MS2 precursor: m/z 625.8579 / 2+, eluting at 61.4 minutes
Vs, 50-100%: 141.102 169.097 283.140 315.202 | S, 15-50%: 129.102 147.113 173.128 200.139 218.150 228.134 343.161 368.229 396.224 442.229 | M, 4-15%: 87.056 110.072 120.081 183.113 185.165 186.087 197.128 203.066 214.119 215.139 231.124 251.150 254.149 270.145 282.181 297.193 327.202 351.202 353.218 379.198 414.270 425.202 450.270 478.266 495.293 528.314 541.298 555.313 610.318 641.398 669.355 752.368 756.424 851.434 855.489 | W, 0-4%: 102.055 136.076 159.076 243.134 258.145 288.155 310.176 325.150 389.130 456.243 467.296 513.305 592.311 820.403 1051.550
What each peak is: y1 at 147.113 | y2 at 218.150 | y3 at 315.202 | y4 at 414.270 | y5 at 528.314 | y6 at 641.398 | y7 at 756.424 | y8 at 855.489 | b2 at 169.097 | b3 at 283.140 | b4 at 396.224 | b5 at 495.293 | b6 at 610.318 | y1-H2O at 129.102 | y2-H2O at 200.139 | y3-H2O at 297.193 | b4-NH3 at 379.198 | b5-NH3 at 478.266 | b6-H2O at 592.311 | a2 at 141.102 | a4 at 368.229 | a5 at 467.296 | int AN at 186.087 | int VP at 197.128 | int NV at 214.119 | int NL at 228.134 | int NLV at 327.202 | int DLN at 343.161 | int NLVD at 442.229 | imm. N at 87.056
Ranking:
- PANLVDLNVPAK (confidence 99%)
Modifications: none; Formula: C56H95N15O17; Monoisotopic mass: 1249.7030 Da; Bond coverage: 10 of 11; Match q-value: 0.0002; Neutral mass: 1249.701 Da; Specificity: one end was not made by the enzyme; Residues whose order the peaks leave open: P1-A2

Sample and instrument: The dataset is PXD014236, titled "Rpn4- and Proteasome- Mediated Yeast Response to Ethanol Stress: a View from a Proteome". Source species: Saccharomyces cerevisiae. Proteins were cut into peptides with trypsin. Instrument of acquisition: Q Exactive HF.